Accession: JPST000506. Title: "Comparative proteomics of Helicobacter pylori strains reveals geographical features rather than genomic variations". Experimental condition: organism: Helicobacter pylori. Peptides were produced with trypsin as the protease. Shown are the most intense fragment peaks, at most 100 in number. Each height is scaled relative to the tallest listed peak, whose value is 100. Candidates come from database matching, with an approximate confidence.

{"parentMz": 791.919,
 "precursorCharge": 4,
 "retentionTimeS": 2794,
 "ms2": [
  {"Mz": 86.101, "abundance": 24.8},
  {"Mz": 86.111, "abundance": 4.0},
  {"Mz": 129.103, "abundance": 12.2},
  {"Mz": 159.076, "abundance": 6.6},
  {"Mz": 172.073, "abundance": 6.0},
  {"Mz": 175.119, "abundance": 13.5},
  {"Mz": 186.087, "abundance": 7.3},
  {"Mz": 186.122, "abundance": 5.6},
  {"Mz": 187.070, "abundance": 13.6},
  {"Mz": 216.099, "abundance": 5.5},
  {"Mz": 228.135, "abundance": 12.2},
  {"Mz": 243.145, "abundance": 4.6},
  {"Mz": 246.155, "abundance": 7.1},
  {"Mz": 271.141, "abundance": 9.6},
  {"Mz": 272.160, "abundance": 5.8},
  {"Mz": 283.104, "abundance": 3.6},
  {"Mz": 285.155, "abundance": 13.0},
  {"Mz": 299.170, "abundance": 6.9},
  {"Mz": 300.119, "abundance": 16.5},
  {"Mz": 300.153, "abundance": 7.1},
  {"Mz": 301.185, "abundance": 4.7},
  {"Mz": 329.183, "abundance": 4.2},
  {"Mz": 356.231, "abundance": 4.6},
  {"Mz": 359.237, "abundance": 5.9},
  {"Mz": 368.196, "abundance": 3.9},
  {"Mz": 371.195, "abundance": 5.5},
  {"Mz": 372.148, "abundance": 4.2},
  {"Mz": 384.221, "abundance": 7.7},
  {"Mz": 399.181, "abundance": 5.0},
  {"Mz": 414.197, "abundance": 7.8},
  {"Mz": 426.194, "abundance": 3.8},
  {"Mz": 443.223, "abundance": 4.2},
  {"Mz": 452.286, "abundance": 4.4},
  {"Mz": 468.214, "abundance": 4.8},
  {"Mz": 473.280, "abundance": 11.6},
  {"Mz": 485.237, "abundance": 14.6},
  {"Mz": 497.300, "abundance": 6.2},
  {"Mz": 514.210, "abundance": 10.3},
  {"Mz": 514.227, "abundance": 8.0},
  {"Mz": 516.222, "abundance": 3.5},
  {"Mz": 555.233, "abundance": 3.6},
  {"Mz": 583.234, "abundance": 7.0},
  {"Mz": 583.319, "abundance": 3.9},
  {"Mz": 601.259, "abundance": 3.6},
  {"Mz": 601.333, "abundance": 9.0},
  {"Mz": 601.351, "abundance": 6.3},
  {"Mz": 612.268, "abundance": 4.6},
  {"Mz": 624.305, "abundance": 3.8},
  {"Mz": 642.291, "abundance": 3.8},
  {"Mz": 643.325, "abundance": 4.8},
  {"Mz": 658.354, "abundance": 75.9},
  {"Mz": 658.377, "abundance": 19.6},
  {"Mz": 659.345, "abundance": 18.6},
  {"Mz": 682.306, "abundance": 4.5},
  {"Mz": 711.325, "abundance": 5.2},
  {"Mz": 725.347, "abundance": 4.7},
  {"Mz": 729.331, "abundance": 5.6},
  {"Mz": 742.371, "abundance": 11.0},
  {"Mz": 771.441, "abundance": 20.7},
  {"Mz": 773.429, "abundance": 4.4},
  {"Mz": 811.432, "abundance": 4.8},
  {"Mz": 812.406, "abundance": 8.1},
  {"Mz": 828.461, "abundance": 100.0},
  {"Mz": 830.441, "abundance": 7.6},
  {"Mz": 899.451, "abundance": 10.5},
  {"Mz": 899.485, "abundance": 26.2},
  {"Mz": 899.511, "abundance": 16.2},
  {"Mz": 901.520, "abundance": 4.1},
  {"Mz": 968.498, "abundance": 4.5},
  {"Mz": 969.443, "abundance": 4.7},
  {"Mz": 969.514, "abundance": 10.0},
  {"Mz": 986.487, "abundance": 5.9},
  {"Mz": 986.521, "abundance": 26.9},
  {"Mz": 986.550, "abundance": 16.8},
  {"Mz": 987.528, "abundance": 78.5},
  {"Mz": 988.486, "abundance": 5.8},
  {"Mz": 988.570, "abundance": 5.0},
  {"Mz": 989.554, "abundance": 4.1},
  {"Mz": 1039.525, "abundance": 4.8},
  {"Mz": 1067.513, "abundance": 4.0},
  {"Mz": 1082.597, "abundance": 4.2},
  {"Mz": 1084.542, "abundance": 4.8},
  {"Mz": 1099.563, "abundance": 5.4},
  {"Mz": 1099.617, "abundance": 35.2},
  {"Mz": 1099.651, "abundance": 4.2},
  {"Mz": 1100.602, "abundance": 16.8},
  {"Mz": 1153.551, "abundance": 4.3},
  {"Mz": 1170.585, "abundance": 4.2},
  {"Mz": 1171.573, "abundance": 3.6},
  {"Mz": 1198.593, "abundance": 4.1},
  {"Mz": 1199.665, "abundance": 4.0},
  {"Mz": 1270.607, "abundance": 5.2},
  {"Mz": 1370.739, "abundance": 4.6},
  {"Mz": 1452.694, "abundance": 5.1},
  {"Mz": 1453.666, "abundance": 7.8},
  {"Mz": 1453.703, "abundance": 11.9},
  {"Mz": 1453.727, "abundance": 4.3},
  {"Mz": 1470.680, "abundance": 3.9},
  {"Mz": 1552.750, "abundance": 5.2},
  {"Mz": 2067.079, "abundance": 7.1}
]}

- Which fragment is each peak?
  - 175.12: y_1 +R
- 246.16: y_2 +A
- 359.24: y_3 +I
- 473.28: y_4 +N
- 601.33: y_5 +Q
- 658.35: y_6 +G
- 771.44: y_7 +L
- 828.46: y_8 +G
- 899.51: y_9 +A
- 986.55: y_10 +S
- 1099.62: y_11 +L
- 187.07: b_2 +DA
- 300.15: b_3 +L
- 414.20: b_4 +N
- 485.24: b_5 +A
- 742.37: b_8 +SGL
- 1470.68: b_15
- 811.43: y_8-NH3
- 969.51: y_10-NH3
- 1082.60: y_11-NH3
- 989.55: y_20-H2O^2
- 468.21: b_5-NH3
- 555.23: b_6-NH3
- 612.27: b_7-NH3
- 725.35: b_8-NH3
- 1452.69: b_15-H2O
- 1453.67: b_15-NH3
- 1552.75: b_16-NH3
- 159.08: a_2
- 272.16: a_3
- 186.09: internal-NA
- 216.10: internal-ASG
- 228.14: internal-LN
- 271.14: internal-GNV
- 285.16: internal-LGN
- 299.17: internal-ALN
- 300.12: internal-PSD
- 329.18: internal-ASGL
- 384.22: internal-LGNV
- 514.21: internal-PSDVD

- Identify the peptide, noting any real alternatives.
  DALNASGLKPSDVDSVILGNVLSAGLGQNIAR - confident, 99%

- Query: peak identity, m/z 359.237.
  Ion y_3 is the peak at m/z 359.237: the last 3 residues (IAR), charge 1+.

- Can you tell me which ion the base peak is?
  The identity of the m/z 828.461 peak is y_8: the last 8 residues (GLGQNIAR), charge 1+.